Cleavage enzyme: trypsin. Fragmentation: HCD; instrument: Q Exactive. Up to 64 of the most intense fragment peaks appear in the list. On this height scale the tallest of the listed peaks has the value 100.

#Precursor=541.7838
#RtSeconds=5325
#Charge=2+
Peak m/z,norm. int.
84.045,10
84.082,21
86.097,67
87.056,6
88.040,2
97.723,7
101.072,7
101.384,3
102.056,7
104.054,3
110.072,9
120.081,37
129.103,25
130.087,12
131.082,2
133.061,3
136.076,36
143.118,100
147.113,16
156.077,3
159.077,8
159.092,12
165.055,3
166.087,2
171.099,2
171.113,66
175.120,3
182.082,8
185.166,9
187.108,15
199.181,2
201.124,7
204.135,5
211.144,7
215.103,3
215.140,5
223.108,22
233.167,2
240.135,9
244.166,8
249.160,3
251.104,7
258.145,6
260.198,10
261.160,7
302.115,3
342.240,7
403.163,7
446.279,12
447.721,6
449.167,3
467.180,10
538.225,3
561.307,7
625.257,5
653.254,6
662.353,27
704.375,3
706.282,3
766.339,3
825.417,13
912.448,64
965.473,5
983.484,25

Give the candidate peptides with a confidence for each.
#1 VASYTDWIK: 99%

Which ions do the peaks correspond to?
84.082 imm K-NH3, 86.097 imm L/I, 88.040 imm D, 129.103 y1-H2O, 130.087 y1-NH3, 131.082 internal-AS-CO, 136.076 imm Y, 143.118 a2, 147.113 y1, 159.077 internal-AS, 159.092 imm W, 171.113 b2, 223.108 internal-SY-CO, 240.135 b3-H2O, 251.104 internal-SY, 258.145 b3, 260.198 y2, 302.115 internal-DW, 403.163 internal-TDW, 446.279 y3, 447.721 y7-H2O^2+, 467.180 internal-SYTD, 561.307 y4, 662.353 y5, 825.417 y6, 912.448 y7, 965.473 y8-H2O, 983.484 y8

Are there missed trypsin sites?
None present.

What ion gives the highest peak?
m/z 143.118 is assigned as a2, that is, the first 2 residues (VA), charge 1+, minus CO.

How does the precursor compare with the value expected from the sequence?
Taking 541.7795 as the calculated m/z, the error equals +8.0 ppm.

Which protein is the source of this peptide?
Peptidase S1 domain-containing protein (NEMVEDRAFT_v1g124772, A7SNF5), residues 237 to 245; number of other genes with the same peptide: 2.